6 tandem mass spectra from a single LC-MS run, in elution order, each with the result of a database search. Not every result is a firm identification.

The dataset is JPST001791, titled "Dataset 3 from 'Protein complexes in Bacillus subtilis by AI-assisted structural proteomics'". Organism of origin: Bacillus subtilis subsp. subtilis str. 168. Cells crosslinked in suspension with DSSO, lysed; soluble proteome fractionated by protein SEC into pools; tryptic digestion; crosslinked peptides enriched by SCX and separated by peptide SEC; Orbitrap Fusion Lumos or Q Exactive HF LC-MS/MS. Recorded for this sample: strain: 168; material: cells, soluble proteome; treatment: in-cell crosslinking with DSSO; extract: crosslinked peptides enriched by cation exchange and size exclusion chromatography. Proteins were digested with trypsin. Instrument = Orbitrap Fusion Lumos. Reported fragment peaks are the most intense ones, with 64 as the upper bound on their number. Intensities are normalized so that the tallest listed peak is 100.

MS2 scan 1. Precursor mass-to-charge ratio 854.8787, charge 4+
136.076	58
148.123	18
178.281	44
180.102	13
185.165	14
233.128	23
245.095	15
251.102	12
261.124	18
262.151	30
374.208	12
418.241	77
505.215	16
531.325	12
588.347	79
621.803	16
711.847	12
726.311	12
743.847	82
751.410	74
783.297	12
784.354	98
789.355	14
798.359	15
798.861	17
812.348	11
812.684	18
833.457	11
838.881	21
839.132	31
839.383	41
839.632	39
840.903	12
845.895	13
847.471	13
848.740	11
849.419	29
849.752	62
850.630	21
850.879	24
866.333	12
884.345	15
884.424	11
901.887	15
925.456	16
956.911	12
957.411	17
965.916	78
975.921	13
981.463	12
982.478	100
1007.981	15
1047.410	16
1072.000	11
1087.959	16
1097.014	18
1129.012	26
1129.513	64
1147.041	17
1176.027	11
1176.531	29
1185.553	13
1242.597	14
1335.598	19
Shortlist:
  YSEAM[+15.9949]NATYLDENGRSQPMLM[+15.9949]GC[+71.0371]YGIGVSR - strong
Assigned peaks:
ion	m/z
imm(Y)	136.08
b2	251.10
y2	262.15
y4	418.24
y5	531.33
y6	588.35
y11^2+	621.80
y7	751.41
b7	783.30
precursor-64^4+	838.88
precursor-64^4+ isotope	839.13
precursor-64^4+ 2nd isotope	839.38
precursor-64^4+ 3rd isotope	839.63
precursor-17^4+	850.63
precursor-17^4+ isotope	850.88
b8-18	866.33
b8	884.35
y8	925.46
y9	982.48
b9	1047.41
b19^2+	1087.96
y20-64^2+	1097.01
y20^2+	1129.01
y10	1129.51
y21^2+	1185.55
y11	1242.60

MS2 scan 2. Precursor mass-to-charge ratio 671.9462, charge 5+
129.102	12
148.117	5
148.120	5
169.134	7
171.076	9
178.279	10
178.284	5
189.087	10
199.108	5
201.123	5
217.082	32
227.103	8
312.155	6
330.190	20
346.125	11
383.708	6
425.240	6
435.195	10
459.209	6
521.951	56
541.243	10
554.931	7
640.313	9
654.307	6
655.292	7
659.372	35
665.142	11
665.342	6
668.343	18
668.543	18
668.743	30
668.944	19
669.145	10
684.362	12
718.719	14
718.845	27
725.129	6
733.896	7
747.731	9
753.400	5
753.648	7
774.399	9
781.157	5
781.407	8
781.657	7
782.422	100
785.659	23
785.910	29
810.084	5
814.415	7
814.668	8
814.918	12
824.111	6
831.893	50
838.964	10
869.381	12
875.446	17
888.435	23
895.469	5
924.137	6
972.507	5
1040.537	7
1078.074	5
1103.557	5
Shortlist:
  TDEIKPSGTGESPLANIKEWVEVTDPETGKK - strong
Backbone bonds with an ion: 11 of 30 | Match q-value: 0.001
Assigned peaks:
ion	m/z
y1-18	129.10
a2	189.09
b2	217.08
y6^2+	330.19
b3	346.13
b4	459.21
y6	659.37
precursor-18^5+	668.34
precursor-17^5+	668.54
precursor-17^5+ isotope	668.74
precursor-17^5+ 2nd isotope	668.94
precursor-17^5+ 3rd isotope	669.15
b6	684.36
y19^3+	718.72
y20^3+	747.73
y7	774.40
y14-18^2+	814.42
y14-17^2+	814.92
y8	875.45
y17^2+	972.51
y10	1103.56

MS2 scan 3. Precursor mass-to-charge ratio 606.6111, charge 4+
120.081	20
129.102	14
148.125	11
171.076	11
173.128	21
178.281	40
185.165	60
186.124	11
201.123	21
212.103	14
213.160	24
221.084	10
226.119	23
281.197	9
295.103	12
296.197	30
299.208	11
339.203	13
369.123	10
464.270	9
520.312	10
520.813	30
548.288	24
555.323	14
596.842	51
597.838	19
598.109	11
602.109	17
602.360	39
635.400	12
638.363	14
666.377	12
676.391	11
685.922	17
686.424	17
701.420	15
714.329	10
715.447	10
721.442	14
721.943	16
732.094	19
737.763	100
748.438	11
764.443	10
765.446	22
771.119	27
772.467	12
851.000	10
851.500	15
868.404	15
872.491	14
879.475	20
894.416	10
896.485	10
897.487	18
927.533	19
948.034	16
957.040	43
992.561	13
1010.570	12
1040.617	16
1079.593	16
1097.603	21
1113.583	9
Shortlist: unidentified

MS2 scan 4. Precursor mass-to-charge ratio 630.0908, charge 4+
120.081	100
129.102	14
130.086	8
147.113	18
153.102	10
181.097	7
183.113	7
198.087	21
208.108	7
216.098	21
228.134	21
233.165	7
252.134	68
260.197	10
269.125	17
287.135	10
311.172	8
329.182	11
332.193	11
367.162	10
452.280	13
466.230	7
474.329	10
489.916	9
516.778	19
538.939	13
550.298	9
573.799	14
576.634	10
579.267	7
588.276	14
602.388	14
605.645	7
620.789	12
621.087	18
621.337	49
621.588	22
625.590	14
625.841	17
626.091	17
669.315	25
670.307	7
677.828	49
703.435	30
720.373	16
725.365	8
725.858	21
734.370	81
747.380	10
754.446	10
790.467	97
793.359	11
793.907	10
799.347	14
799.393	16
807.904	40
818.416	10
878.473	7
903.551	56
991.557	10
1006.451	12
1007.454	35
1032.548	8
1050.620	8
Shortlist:
  [Gln->pyro-Glu]-QVSKDEEKEALNLFLSTQTIIK - very strong
Backbone bonds with an ion: 11 of 21 | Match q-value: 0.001
Assigned peaks:
ion	m/z
imm(F)	120.08
y1-18	129.10
y1-17	130.09
y1	147.11
a2	183.11
LN internal	228.13
y2	260.20
KEA-18 internal	311.17
KEA internal	329.18
y8^2+	452.28
y4	474.33
b13^3+	489.92
b14^3+	538.94
b15^3+	576.63
y5	602.39
b16^3+	605.65
precursor-18^4+	625.59
precursor-17^4+	625.84
precursor-17^4+ isotope	626.09
b12-17^2+	669.32
b6	670.31
b12^2+	677.83
y6	703.44
b13-18^2+	725.37
b13-17^2+	725.86
b13^2+	734.37
y7	790.47
b7	799.35
b14-17^2+	799.39
b14^2+	807.90
y8	903.55
y9	1050.62

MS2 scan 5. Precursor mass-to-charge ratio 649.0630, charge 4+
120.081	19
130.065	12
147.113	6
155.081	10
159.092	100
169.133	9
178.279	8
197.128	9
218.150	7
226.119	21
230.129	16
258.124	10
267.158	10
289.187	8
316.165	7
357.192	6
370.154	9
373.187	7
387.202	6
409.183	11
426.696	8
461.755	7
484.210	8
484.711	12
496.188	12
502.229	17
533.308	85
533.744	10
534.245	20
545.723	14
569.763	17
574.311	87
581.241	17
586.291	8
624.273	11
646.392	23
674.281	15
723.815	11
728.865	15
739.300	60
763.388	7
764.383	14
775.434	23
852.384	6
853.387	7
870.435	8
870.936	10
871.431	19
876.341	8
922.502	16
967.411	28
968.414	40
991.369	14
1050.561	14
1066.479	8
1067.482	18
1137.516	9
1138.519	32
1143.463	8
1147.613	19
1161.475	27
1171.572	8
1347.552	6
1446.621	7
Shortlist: no peptide assigned

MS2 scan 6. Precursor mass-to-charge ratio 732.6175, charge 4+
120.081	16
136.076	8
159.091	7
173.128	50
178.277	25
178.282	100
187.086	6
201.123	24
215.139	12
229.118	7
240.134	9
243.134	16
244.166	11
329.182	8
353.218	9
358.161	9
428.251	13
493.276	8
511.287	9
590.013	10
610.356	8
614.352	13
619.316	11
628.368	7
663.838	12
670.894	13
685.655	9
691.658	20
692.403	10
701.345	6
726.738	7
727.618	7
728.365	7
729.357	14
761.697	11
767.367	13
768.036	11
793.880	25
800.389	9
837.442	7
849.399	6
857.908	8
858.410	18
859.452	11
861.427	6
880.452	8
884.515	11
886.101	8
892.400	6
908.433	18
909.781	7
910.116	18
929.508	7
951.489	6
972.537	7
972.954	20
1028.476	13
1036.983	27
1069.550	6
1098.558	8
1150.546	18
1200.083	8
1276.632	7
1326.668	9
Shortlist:
  SIAGSLVGGIQETQEMLDFAAEHGIEPK - very strong
Backbone bonds with an ion: 16 of 27 | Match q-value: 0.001
Assigned peaks:
ion	m/z
imm(F)	120.08
a2	173.13
b2	201.12
IE-28 internal	215.14
LD internal	229.12
IE internal	243.13
y2	244.17
b4	329.18
b6-18	511.29
b7-18	610.36
b7	628.37
y12^2+	663.84
y18^3+	691.66
precursor-17^4+	728.37
y13^2+	729.36
y21^3+	767.37
y14^2+	793.88
y22^3+	800.39
y15-17^2+	849.40
y15^2+	857.91
y8	880.45
y25^3+	886.10
y16^2+	908.43
y26^3+	909.78
y26^3+ isotope	910.12
y9	951.49
y17^2+	972.95
y18-17^2+	1028.48
y18^2+	1036.98
y10	1098.56
y21^2+	1150.55
y22^2+	1200.08
y12	1326.67